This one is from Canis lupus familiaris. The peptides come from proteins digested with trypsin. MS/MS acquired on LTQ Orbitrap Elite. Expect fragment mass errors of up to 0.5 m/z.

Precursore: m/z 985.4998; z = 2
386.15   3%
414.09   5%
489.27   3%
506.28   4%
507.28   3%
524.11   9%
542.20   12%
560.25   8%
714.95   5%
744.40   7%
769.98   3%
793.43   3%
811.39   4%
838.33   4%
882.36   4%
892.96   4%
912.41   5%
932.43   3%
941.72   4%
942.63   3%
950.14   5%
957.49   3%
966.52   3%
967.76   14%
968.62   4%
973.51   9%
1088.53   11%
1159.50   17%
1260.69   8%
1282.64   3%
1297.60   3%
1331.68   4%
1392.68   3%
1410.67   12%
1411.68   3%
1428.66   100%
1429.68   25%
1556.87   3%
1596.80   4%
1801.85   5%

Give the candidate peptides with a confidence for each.
APSASQPATADTQAIADQVK [0.99]

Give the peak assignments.
386.15: a5, 414.09: b5, 489.27: y4, 524.11: b6-H2O, 542.20: b6, 560.25: y5, 714.95: y14++, 744.40: y7, 769.98: y15-H2O++, 793.43: b9-H2O, 811.39: b9, 882.36: b10, 950.14: y19++, 973.51: y9, 1088.53: y10, 1159.50: y11, 1260.69: y12, 1297.60: b14, 1331.68: y13, 1392.68: b15-H2O, 1410.67: b15, 1428.66: y14, 1429.68: y14 M+1, 1556.87: y15, 1596.80: b17, 1801.85: y18

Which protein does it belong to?
Cystatin B (CSTB, A0A8C0PP51), residues 5 to 24.

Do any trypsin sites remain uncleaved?
There are none.

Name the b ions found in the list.
b5, b6, b9, b10, b14, b15 and b17.